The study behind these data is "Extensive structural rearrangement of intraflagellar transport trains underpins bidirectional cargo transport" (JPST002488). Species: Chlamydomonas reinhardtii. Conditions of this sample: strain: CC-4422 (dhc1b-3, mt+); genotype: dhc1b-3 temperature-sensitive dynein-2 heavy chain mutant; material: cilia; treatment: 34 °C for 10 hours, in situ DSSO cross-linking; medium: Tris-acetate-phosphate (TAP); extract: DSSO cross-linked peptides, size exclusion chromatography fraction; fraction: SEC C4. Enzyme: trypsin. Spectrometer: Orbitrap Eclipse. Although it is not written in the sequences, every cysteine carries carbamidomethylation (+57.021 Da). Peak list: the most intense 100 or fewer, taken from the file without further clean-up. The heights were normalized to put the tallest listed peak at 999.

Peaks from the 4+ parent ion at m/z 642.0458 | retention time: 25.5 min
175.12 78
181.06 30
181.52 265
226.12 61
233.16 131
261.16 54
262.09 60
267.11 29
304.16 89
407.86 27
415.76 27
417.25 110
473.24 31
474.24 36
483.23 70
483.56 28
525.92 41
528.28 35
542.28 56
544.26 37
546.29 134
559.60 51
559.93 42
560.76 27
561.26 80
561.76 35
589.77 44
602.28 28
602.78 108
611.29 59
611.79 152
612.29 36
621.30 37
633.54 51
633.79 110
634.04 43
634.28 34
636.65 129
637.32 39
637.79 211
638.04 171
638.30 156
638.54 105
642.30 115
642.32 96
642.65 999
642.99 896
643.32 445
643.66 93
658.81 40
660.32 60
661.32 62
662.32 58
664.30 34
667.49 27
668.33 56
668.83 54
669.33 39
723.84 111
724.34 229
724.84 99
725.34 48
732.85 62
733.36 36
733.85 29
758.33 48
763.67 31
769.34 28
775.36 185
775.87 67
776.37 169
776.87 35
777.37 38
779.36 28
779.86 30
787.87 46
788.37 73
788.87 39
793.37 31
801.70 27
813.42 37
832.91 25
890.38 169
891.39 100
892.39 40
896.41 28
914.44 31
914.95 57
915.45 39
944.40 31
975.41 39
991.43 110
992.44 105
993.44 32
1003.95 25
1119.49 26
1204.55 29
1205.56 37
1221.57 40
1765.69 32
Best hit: FLGEHADHVNTPQQTDNDELER [high, 99%]
Modified residues: none
Precursor error: +0.5 ppm
Matched intensity: 33%
Bonds covered: 12 of 21
Neutral mass: 2564.154 Da
Peak assignments: y1 (175.12) | y2 (304.16) | y3 (417.25) | y4 (546.29) | y5 (661.32) | y6 (775.36) | y7 (890.38) | y8 (991.43) | y9 (1119.49) | b2 (261.16) | b10 2+ (560.76) | b11 (1221.57) | b11 2+ (611.29) | b11 3+ (407.86) | b13 2+ (723.84) | b14 2+ (787.87) | y4-H2O (528.28) | y6-NH3 (758.33) | b11-H2O 2+ (602.28) | b14-NH3 2+ (779.36) | a2 (233.16) | parent-NH3 4+ (637.79) | parent-NH3 4+ isotope (638.04) | parent-NH3 4+ 2nd isotope (638.30) | parent-NH3 4+ 3rd isotope (638.54) | y6 isotope (776.37) | y6 2nd isotope (777.37) | b14-NH3 2+ isotope (779.86) | b14 2+ isotope (788.37) | b14 2+ 2nd isotope (788.87) | y7 isotope (891.39) | y7 2nd isotope (892.39) | y8 isotope (992.44) | y8 2nd isotope (993.44)